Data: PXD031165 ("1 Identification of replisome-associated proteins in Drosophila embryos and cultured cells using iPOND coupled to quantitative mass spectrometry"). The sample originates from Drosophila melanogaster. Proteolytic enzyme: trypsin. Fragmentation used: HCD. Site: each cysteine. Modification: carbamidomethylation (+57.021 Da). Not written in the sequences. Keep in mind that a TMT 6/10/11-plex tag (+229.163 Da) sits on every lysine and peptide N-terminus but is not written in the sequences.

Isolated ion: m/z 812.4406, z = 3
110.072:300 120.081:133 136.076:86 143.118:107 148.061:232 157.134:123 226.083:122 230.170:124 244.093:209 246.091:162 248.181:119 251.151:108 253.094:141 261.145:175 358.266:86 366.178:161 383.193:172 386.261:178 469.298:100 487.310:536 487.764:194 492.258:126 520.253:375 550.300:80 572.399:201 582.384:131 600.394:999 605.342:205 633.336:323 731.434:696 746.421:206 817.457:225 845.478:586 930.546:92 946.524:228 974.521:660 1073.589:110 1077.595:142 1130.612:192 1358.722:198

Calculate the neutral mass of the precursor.
Mass (neutral) 2434.300 Da, computed as (m/z − 1.00728) × 3.

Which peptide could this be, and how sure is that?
{"GVTIMNEVGLDPGIDHLLALE": "almost certain"}

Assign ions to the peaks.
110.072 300 Imm-H
120.081 133 unknown
136.076 86 unknown
143.118 107 unknown
148.061 232 y1
157.134 123 unknown
226.083 122 NE-H2O internal
230.170 124 intact tag
244.093 209 NE internal
246.091 162 MN internal
248.181 119 unknown
251.151 108 HL internal
253.094 141 DH internal
261.145 175 y2
358.266 86 a2
366.178 161 IDH internal
383.193 172 GLDP internal
386.261 178 b2
469.298 100 b3-H2O
487.310 536 b3
487.764 194 unknown
492.258 126 unknown
520.253 375 PGIDH internal
550.300 80 unknown
572.399 201 a4
582.384 131 b4-H2O
600.394 999 b4
605.342 205 unknown
633.336 323 PGIDHL internal
731.434 696 b5
746.421 206 unknown
817.457 225 unknown
845.478 586 b6
930.546 92 unknown
946.524 228 a7
974.521 660 b7
1073.589 110 b8
1077.595 142 y10
1130.612 192 b9
1358.722 198 b11

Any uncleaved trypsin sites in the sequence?
No missed cleavages.

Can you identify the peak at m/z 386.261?
m/z 386.261: b2, the first 2 residues (GV), charge 1+.

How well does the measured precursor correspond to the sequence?
Calculated m/z 812.4400 implies an error of +0.8 ppm.